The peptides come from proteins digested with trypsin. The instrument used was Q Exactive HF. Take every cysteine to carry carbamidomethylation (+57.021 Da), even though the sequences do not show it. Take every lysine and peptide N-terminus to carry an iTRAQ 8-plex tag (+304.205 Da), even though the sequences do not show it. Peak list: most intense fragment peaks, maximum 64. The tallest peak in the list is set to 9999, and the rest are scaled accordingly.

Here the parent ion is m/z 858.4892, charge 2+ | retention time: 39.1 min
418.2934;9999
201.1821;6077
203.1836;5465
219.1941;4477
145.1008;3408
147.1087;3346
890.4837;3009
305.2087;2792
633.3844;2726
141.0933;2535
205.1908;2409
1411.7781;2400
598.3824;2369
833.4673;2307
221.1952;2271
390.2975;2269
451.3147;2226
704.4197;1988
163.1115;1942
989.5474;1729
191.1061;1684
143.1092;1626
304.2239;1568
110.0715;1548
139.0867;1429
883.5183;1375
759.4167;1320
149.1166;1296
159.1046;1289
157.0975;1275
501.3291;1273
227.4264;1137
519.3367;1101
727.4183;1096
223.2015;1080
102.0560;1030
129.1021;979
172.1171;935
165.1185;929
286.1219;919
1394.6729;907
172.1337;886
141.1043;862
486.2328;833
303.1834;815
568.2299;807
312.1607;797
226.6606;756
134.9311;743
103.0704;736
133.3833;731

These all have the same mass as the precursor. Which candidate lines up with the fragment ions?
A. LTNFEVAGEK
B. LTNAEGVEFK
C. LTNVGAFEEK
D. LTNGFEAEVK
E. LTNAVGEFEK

Option B: LTNAEGVEFK. A count of matched b and y ions gives 4 for A, 11 for B, 4 for C, 4 for D and 7 for E.

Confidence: 99%
Fragment annotation:
451.3147,y1+
598.3824,y2+
727.4183,y3+
883.5183,y5+
418.2934,b1+
519.3367,b2+
633.3844,b3+
704.4197,b4+
833.4673,b5+
890.4837,b6+
989.5474,b7+
501.3291,b2-H2O+
390.2975,a1+
305.2087,intact tag